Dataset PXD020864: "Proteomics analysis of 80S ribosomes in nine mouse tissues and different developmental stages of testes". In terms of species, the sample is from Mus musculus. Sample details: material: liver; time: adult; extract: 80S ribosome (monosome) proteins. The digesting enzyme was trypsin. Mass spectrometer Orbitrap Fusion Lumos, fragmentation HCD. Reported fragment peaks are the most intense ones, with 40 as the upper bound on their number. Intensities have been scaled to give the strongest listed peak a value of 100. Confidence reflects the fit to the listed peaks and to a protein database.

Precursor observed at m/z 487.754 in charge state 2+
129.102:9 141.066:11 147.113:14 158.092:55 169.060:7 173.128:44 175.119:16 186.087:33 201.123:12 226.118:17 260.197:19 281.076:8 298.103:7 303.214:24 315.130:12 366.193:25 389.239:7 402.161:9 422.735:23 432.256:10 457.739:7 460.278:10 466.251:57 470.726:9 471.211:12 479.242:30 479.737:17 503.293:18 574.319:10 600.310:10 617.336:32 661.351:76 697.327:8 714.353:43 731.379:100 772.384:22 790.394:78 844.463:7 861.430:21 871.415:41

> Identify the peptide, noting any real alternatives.
(+43.01)-SINNAEKR, probability 0.90

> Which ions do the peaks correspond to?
{"175.119": "y1 +R", "303.214": "y2 +K", "432.256": "y3 +E", "503.293": "y4 +A", "617.336": "y5 +N", "731.379": "y6 +N", "366.193": "y6++", "844.463": "y7 +I", "422.735": "y7++", "158.092": "y1-NH3", "600.310": "y5-NH3", "714.353": "y6-NH3", "226.118": "b2-H2O", "479.242": "parent-NH3++", "186.087": "int. NA", "315.130": "int. NAE"}

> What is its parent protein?
Small ribosomal subunit protein uS8 (Rps15a, P62245), residues 13 to 20.

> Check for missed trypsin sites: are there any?
Cleavage did not occur after K7; the total is 1.

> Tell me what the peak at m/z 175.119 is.
m/z 175.119 = y1; the last residue (R), charge 1+.

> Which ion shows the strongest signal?
You are looking at y6 at m/z 731.379, which corresponds to the last 6 residues (NNAEKR), charge 1+.